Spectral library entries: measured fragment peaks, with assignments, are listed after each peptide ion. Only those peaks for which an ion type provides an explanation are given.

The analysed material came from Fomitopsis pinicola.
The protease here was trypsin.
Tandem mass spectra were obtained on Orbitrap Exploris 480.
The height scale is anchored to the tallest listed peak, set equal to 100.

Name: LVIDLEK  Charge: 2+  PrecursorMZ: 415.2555
[
129.10 44 [y1-H2O]
130.09 21 [y1-NH3]
147.11 25 [y1]
185.17 100 [a2]
213.16 30 [b2]
258.15 21 [y2-H2O]
276.16 12 [y2]
389.24 16 [y3]
504.27 29 [y4]
617.35 56 [y5]
716.43 32 [y6]
]
Confidence: confident

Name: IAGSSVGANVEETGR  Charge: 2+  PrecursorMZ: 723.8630
[
129.07 5 [int(AG)]
145.06 5 [int(GS)]
157.13 15 [a2]
185.13 20 [b2]
232.14 3 [y2]
242.15 11 [b3]
311.17 6 [b4-H2O]
329.18 4 [b4]
333.19 7 [y3]
462.23 9 [y4]
591.27 11 [y5]
690.34 8 [y6]
804.38 15 [y7]
875.42 13 [y8]
932.44 100 [y9]
1031.51 22 [y10]
1118.55 22 [y11]
1205.58 8 [y12]
1262.60 25 [y13]
1333.63 8 [y14]
]
Confidence: confident

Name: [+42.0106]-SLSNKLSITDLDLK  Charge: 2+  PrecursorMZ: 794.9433
[
129.10 100 [y1-H2O]
130.09 23 [y1-NH3]
147.11 75 [y1]
201.12 16 [int(LS)]
225.12 53 [b2-H2O]
243.13 32 [b2]
260.20 81 [y2]
312.16 20 [b3-H2O]
330.17 22 [b3]
375.23 24 [y3]
443.26 15 [b8++]
445.19 22 [int(TDLD)]
488.31 27 [y4]
667.38 17 [b6-H2O]
685.38 22 [b6]
704.38 28 [y6]
904.49 65 [y8]
1017.59 78 [y9]
1329.71 19 [b12]
]
Confidence: confident